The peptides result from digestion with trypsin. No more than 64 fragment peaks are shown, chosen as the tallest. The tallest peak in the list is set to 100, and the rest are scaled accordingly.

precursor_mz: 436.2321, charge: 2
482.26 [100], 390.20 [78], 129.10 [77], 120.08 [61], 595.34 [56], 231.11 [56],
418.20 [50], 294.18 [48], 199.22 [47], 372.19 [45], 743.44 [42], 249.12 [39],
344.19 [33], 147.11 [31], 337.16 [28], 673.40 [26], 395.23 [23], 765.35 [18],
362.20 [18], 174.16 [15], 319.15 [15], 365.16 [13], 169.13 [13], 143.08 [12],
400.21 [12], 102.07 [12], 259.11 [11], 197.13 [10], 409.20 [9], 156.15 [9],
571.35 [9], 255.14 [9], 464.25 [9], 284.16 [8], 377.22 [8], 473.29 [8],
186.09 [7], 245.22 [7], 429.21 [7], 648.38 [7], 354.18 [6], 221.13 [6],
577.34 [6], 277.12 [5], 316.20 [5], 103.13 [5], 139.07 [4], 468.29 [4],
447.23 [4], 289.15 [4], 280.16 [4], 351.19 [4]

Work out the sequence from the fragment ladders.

For the precursor at m/z 436.2321 in charge state 2+, the neutral mass is 870.450 Da.

Series: y; read from: C-terminus; start: water plus a proton (19.018):
y1 147.11: +128.09 = K
y2 294.18: +147.07 = F
y3 395.23: +101.05 = T
y4 482.26: +87.03 = S
y5 595.34: +113.08 = L/I
Last y -> MH+ (whole peptide): 276.12 = a mass that would fit E + F

The steps fix <gap 276.12>LSTFK, where a mass stands for residues that they leave open. L = Leu or Ile.

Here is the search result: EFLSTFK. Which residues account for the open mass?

276.12 Da is EF, whose residues add up to 276.111.
The whole peptide comes to 870.449 Da, against 870.450 measured.

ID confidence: very strong
Labelled peaks: 120.08 is F immonium, 129.10 is y1-H2O, 147.11 is y1, 249.12 is a2, 259.11 is b2-H2O, 277.12 is b2, 294.18 is y2, 395.23 is y3, 464.25 is y4-H2O, 482.26 is y4, 577.34 is y5-H2O, 595.34 is y5